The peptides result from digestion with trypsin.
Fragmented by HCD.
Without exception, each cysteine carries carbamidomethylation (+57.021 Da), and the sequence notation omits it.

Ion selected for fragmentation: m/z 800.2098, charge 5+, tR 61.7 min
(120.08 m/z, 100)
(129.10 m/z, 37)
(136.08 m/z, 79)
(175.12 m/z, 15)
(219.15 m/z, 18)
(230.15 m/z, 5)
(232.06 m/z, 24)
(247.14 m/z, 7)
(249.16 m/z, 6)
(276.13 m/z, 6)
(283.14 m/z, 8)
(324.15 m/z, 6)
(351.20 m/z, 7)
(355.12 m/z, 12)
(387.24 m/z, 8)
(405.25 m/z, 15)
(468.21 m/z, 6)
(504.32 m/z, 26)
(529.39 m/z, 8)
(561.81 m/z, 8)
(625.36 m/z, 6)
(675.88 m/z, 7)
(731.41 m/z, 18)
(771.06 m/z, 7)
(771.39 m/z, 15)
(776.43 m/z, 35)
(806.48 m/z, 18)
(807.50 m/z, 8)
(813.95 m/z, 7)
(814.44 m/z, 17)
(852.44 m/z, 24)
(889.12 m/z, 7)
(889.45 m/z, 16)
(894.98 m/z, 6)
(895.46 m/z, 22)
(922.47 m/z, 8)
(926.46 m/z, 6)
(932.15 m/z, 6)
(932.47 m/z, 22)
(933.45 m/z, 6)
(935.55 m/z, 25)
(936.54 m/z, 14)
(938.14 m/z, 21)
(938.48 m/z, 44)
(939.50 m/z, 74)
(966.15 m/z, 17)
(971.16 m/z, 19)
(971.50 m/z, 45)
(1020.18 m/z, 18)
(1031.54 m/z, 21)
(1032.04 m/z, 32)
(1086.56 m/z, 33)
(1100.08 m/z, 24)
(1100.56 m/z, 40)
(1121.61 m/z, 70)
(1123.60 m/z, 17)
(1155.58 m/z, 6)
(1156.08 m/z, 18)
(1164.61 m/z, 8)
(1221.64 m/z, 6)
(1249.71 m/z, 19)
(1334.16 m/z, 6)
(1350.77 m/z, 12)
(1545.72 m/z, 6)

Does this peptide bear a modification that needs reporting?
None to report.

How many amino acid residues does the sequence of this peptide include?
It has 31 residues.

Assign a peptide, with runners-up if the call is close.
1. KYIVQSGYFVEENLQHWSYFQTKWENYLKLR (secure)

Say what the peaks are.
[(120.08, "imm F"), (136.08, "imm Y"), (939.50, "b8"), (1121.61, "y8"), (971.50, "y22+++ M+1"), (776.43, "b7"), (1086.56, "b9"), (1032.04, "y15++ M+1"), (504.32, "b4"), (935.55, "y7"), (1100.08, "y16++"), (1031.54, "y15++"), (938.14, "y21+++"), (1249.71, "y9"), (971.16, "y22+++"), (1020.18, "y23+++"), (219.15, "internal FV-CO"), (731.41, "y11-NH3++"), (806.48, "y6"), (405.25, "b3"), (175.12, "y1"), (1350.77, "y10"), (387.24, "b3-H2O"), (922.47, "b8-NH3"), (529.39, "y4"), (351.20, "b6-H2O++"), (247.14, "internal FV"), (675.88, "y10++"), (894.98, "y13++"), (1155.58, "y17-NH3++"), (625.36, "y9++"), (276.13, "internal FQ"), (324.15, "internal HW"), (230.15, "internal TK")]

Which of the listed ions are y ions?
y1, y4, y6, y7, y8, y9, y10, y13, y15, y16, y21, y22 and y23.

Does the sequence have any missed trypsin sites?
missed=3; after K1, K23 and K29.